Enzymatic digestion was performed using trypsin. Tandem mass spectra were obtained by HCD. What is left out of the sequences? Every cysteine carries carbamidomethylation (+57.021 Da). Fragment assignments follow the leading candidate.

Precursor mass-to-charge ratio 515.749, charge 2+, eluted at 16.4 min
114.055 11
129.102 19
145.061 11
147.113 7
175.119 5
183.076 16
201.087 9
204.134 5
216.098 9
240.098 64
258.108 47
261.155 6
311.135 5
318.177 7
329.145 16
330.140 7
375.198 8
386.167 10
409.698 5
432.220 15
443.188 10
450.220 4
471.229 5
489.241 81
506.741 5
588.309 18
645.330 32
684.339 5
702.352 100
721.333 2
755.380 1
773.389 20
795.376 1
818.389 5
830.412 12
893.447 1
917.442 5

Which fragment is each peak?
y1 +K at 147.113, y2 +G at 204.134, y3 +G at 261.155, y4 +G at 318.177, y5 +G at 375.198, y6 +G at 432.220, y7 +G at 489.241, y8 +V at 588.309, y9 +G at 645.330, y10 +G at 702.352, y11 +A at 773.389, y12 +G at 830.412, y13 +S at 917.442, b1 +(+42.01)-A at 114.055, b2 +S at 201.087, b3 +G at 258.108, b4 +A at 329.145, b5 +G at 386.167, b6 +G at 443.188, y1-H2O at 129.102, y13-H2O(2+) at 450.220, b2-H2O at 183.076, b3-H2O at 240.098, b4-H2O at 311.135, prec-H2O(2+) at 506.741, SG internal at 145.061, SGA internal at 216.098

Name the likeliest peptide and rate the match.
(+42.01)-ASGAGGVGGGGGGK [secure, 99%]

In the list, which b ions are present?
b1, b2, b3, b4, b5 and b6.